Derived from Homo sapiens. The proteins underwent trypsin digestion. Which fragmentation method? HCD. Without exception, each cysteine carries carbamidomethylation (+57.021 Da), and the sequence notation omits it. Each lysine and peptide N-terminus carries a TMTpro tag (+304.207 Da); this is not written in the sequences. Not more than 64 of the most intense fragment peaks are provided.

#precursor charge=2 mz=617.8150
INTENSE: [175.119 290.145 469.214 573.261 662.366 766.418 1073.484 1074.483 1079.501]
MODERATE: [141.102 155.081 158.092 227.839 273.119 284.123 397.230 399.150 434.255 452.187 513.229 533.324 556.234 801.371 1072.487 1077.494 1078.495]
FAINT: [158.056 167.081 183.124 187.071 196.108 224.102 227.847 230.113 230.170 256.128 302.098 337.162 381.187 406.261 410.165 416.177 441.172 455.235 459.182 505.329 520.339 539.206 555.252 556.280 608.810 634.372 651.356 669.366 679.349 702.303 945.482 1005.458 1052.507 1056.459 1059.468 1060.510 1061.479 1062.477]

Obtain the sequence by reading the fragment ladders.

The neutral mass is 1233.615 Da for the 2+ precursor at m/z 617.8150.

y ions, from the C-terminus, starting at water plus a proton (19.018):
y1 175.119: +156.101 = R
y2 290.145: +115.026 = D
y? 573.261: +283.116 = possibly P + W
y? 702.303: +129.042 = E
y? 801.371: +99.068 = V
Whole peptide (MH+) minus the last y ion: 433.25 = E with the terminal +304.21

b series, N-terminal residue first, counted from a proton (1.007):
b1 434.255: +433.248 = E with the terminal +304.21
b2 533.324: +99.069 = V
b3 662.366: +129.042 = E
b? 945.482: +283.116 = possibly P + W
b? 1060.510: +115.028 = D
Step from the last b ion to MH+ less water: 156.10 = R

Sequence with mass gaps: EVE{283.116}DR.

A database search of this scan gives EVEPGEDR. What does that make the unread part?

283.116 = PGE (calculated 283.117)
Its calculated mass is 1233.616 Da, and the precursor gives 1233.615.

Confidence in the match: 0.99
Ion assignments: internal-PG = 155.081; y1-NH3 = 158.092; y1 = 175.119; internal-GE = 187.071; y2-NH3 = 273.119; internal-EPG = 284.123; y2 = 290.145; internal-GED = 302.098; internal-PGED = 399.150; a1 = 406.261; b1 = 434.255; y4-NH3 = 459.182; a2 = 505.329; b2 = 533.324; y5-H2O = 555.252; y5-NH3 = 556.234; y5 = 573.261; precursor-H2O++ = 608.810; a3 = 634.372; b3 = 662.366; y6 = 702.303; y7 = 801.371; b6 = 945.482; b7 = 1060.510